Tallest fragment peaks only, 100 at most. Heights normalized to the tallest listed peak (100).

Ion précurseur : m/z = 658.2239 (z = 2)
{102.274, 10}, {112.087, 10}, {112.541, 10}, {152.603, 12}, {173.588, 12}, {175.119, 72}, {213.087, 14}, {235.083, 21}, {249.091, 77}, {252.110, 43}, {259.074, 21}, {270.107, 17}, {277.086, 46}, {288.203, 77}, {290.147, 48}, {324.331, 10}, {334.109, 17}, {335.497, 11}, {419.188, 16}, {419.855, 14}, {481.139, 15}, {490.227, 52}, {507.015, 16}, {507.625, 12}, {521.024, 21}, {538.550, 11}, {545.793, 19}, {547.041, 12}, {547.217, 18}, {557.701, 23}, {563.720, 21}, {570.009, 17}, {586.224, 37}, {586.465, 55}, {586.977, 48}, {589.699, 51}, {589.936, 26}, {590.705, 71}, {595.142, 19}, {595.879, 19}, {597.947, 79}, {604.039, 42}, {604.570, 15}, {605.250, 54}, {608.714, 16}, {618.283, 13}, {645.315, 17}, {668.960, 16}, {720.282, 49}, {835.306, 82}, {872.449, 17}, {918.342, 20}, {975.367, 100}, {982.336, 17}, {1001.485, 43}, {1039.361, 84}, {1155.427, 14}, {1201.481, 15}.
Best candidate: M[Oxidation]EGM[Oxidation]DDDAEDR, probability 99%
Formula: C47H74N14O26S2 | Calculated mass: 1314.4340 Da | Mass error: -0.6 ppm | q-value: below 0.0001 | From protein: Tight junction protein 2 (Tjp2, Q9Z0U1) | Residues: 872-882
Ions assigned: [(112.087, "imm(R-NH3)"), (175.119, "y1"), (213.087, "b2-CH4SO"), (249.091, "a2"), (259.074, "b2-H2O"), (270.107, "b3-CH4SO"), (277.086, "b2"), (290.147, "y2"), (334.109, "b3"), (419.188, "y3"), (481.139, "b4"), (490.227, "y4"), (605.250, "y5"), (720.282, "y6"), (835.306, "y7"), (918.342, "y8-CH4SO"), (975.367, "y9-CH4SO"), (982.336, "y8"), (1039.361, "y9")]

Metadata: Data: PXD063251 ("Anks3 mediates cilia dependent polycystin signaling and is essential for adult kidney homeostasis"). Sampled organism(s): Mus musculus. Sample details: strain: Pkd1 flox/flox; Pax8rtTA; TetOCre; material: primary kidney cell culture; extract: anti-Anks3 immunoprecipitate, 75 kDa gel band. Cleavage enzyme: trypsin. Mass spectrometer used: Q Exactive Plus.